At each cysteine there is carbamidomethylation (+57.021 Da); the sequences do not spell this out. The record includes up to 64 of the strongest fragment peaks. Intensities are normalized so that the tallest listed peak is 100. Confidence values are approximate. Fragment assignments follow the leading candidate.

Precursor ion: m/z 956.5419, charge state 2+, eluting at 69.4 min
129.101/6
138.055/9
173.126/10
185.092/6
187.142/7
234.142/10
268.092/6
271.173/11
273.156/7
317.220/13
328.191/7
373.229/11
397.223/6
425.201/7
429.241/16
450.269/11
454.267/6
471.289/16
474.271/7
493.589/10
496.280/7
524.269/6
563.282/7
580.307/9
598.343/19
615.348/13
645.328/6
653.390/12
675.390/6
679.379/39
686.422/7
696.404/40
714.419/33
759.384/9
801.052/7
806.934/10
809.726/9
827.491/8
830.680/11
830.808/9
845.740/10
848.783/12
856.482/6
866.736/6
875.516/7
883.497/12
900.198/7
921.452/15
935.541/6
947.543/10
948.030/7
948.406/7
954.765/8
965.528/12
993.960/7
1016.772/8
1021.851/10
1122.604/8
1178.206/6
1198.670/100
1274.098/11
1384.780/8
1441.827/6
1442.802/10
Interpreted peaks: no assignments
Peptide candidates: no peptide assigned
Observed mass: 1911.069 Da

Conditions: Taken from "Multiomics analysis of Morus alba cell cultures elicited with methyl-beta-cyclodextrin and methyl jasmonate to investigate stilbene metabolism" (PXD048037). Species of origin: Morus alba. Sample details: material: suspension culture cells; extract: total protein, phenol extraction, tryptic digest. Peptides were produced with trypsin as the protease. Fragment spectra were generated by CID and measured on 6550 iFunnel Q-TOF LC/MS.